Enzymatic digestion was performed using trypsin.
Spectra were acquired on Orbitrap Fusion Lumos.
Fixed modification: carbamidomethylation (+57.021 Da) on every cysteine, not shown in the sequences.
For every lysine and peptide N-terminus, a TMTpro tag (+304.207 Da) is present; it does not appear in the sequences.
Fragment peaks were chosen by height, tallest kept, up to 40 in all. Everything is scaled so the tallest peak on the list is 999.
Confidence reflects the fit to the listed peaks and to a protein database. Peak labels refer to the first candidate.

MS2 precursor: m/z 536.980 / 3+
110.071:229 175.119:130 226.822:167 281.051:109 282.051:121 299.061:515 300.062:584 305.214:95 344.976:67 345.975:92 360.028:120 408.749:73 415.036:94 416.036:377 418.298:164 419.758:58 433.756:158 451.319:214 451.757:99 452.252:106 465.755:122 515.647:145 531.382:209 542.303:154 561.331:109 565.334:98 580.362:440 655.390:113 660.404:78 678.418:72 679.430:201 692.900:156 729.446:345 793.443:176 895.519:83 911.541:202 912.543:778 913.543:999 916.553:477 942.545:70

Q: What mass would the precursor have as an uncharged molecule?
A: 1607.918 Da [(m/z − 1.00728) × 3].

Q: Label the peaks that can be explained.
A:
y(1)	451.319
y(2)	580.362
y(3)	679.430
y(4) 2+	408.749
b(1)	452.252
b(2)	565.334
b(3)	678.418
b(4)	793.443
b(5) 2+	465.755
b(3)-H2O	660.404
b(4)-CH4SO	729.446
p-CH4SO 3+	515.647
Imm-H	110.071
intact tag	305.214

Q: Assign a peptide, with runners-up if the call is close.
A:
  M[+15.9949]LIDHVEK	99%

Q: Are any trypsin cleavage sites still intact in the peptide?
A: No.